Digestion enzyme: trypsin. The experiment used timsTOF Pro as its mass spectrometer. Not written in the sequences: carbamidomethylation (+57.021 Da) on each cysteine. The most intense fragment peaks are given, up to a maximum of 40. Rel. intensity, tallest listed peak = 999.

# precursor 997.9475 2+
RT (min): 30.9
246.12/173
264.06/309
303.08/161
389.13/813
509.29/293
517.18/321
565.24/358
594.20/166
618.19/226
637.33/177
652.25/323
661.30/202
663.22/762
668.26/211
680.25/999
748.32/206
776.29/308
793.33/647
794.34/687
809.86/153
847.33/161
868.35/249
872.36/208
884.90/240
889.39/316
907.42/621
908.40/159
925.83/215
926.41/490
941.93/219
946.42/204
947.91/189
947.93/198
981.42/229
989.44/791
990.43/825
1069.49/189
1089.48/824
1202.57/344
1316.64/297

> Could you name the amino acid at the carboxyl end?
Residue: lysine (K).

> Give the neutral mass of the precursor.
1993.880 Da [(m/z − 1.00728) × 2].

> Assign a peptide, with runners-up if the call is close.
NNCQYLIYCEQHQPK
Chance of being right: 99%

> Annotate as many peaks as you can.
389.13 b3, 509.29 y4, 517.18 b4, 565.24 int CQYL, 637.33 y5, 652.25 a5, 663.22 b5-17, 680.25 b5, 776.29 b6-17, 793.33 b6, 889.39 b7-17, 908.40 y7-18, 926.41 y7, 989.44 precursor-17^2, 1069.49 b8, 1089.48 y8, 1202.57 y9

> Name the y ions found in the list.
y4, y5, y7, y8 and y9.